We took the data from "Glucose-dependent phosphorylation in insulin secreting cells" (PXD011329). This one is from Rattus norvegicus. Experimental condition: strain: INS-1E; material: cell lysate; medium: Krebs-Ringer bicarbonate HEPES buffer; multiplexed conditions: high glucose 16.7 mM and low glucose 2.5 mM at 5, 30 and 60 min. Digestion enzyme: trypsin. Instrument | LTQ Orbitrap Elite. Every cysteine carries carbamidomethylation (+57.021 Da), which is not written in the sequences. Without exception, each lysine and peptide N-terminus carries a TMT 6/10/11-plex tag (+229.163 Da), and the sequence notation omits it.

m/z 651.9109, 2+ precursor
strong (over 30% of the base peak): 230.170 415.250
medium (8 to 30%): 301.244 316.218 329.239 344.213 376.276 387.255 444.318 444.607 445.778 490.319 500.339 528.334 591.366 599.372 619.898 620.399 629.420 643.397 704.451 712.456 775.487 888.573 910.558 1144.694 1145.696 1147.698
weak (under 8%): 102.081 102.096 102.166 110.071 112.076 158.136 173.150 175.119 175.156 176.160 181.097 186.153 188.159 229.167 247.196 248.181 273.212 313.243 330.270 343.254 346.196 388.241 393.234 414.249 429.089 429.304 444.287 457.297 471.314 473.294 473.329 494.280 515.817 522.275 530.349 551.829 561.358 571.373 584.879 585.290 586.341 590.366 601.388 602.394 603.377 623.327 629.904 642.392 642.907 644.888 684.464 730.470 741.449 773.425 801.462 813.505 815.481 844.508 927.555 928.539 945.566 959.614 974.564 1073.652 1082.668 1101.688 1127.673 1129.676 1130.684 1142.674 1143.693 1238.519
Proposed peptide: NAIAITNK (near certain, 99%)
Mods: only the fixed ones
Chemical formula: C52[13C]8H105N13[15N]2O16
Precursor error: -0.0 ppm
Cleavages seen: 7 of 7
Organism: Rattus norvegicus
Neutral mass: 1301.807 Da
Matched peaks:
- whole tag, 230.170
- b2, 415.250
- b4, 599.372
- b3, 528.334
- y5, 775.487
- b1, 344.213
- y1, 376.276
- y3, 591.366
- b5, 712.456
- y4, 704.451
- precursor-NH3++, 643.397
- a2, 387.255
- y6, 888.573
- y2, 490.319
- a1, 316.218
- a3, 500.339
- b6, 813.505
- y7, 959.614
- precursor-H2O++, 642.907
- b7, 927.555
- a5, 684.464
- y2-NH3, 473.294
- a4, 571.373